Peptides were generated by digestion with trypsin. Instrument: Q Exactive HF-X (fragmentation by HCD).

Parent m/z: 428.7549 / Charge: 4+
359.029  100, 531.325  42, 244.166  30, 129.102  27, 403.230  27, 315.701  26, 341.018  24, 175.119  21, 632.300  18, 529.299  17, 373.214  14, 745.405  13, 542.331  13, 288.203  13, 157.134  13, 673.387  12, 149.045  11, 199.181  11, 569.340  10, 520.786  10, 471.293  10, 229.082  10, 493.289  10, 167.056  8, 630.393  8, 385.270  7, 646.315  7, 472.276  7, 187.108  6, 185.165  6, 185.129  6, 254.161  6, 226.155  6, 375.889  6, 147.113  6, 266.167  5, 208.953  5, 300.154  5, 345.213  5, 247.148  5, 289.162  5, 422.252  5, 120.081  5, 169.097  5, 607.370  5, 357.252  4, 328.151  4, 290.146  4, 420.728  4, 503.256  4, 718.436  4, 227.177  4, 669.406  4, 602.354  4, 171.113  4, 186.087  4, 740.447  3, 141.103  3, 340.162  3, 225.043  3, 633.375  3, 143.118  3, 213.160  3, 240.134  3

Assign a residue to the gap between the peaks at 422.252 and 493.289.
Gap of 71.037 observed, consistent with residue mass 71.037 for alanine (A).

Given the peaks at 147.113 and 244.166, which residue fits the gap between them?
Peak-to-peak difference 97.053; matches proline (P), residue mass 97.053.

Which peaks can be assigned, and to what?
244.166 y2+; 129.102 y1-H2O+; 529.299 b11++; 542.331 y5+; 520.786 b11-NH3++; 471.293 y4+; 493.289 b5+; 472.276 b10++; 254.161 b2+; 226.155 y2-H2O+; 147.113 y1+; 247.148 b5++; 422.252 b4+; 357.252 y3+; 718.436 b7+

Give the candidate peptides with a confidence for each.
* PRPAAPKPAGNIANLPK, probability 99%

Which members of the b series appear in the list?
b2, b4, b5, b7, b10 and b11.

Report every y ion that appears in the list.
y1, y2, y3, y4 and y5.

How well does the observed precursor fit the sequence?
Using the theoretical m/z of 428.7546, one obtains an error of +0.7 ppm.

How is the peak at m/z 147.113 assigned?
The ion at m/z 147.113 is y1+, corresponding to the last residue (K), charge 1+.